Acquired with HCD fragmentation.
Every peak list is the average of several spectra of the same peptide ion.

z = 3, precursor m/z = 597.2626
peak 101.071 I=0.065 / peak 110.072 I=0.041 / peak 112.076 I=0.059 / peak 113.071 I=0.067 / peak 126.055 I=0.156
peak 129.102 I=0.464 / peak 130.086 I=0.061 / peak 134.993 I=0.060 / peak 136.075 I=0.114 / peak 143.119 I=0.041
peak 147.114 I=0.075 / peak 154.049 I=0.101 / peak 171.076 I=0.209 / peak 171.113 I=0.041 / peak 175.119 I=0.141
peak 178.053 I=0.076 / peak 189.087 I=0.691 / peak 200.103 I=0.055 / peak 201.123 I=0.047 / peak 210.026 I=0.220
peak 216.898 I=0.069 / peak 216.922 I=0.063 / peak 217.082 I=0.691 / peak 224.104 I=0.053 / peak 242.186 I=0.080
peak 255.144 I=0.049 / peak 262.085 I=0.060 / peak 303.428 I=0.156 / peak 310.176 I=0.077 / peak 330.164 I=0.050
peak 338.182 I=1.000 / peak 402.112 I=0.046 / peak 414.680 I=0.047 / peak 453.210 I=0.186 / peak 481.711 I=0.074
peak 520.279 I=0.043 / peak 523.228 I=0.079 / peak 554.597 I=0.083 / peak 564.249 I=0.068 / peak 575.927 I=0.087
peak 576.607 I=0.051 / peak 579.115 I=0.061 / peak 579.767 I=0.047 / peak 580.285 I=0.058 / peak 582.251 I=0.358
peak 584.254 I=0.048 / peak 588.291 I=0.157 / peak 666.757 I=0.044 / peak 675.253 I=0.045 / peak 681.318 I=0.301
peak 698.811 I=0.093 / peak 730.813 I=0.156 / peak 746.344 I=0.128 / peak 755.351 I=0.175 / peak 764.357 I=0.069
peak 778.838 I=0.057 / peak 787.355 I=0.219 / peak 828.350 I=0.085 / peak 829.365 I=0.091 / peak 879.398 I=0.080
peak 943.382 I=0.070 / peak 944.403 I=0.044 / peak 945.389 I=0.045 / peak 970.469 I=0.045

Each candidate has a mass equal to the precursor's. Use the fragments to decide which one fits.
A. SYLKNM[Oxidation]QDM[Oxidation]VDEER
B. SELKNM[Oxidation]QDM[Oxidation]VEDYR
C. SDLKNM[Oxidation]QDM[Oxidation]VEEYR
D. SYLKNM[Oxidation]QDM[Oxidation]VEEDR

B; SELKNM[Oxidation]QDM[Oxidation]VEDYR. The b and y ion matches total 1 for A, 14 for B, 2 for C and 1 for D.

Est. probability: 99%
Peak identities: 175.12 [y1], 338.18 [y2], 453.21 [y3], 582.25 [y4], 681.32 [y5], 828.35 [y6], 414.68 [y6++], 943.38 [y7], 666.76 [y10++], 730.81 [y11++], 787.36 [y12++], 217.08 [b2], 330.16 [b3], 481.71 [b8++], 564.25 [y4-H2O], 764.36 [y6-CH4SO], 698.81 [y11-CH4SO++], 755.35 [y12-CH4SO++], 778.84 [y12-NH3++], 944.40 [b8-H2O], 945.39 [b8-NH3], 189.09 [a2], 575.93 [p-CH4SO+++], 242.19 [internal-LK], 262.09 [internal-NM[Oxidation]], 101.07 [Imm-Q], 136.08 [Imm-Y]